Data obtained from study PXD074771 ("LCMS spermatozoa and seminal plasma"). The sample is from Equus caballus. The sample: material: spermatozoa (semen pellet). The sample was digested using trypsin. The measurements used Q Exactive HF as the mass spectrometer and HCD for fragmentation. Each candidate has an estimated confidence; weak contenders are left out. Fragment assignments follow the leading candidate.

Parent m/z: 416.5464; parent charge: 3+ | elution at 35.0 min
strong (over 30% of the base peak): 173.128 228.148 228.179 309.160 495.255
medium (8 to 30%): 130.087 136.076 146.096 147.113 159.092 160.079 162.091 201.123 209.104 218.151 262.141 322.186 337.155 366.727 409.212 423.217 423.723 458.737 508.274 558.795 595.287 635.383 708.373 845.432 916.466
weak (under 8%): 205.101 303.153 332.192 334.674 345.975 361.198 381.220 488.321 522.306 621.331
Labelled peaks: 147.113 y1, 262.141 y2, 409.212 y3, 595.287 y4, 708.373 y5, 845.432 y6, 423.217 y6++, 916.466 y7, 458.737 y7++, 508.274 y8++, 558.795 y9++, 130.087 y1-NH3, 205.101 a2, 322.186 int(AHL), 159.092 immonium W
ID: MTVAHLWFDK - 0.99
Chemical formula: C59H86N14O14S; Monoisotopic mass: 1246.6169 Da; Matched intensity: 35%; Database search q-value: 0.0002; Source protein: Sodium/potassium-transporting ATPase subunit alpha (ATP1A4, A0A9L0QX34); Residues: 425-434; Precursor neutral mass: 1246.617 Da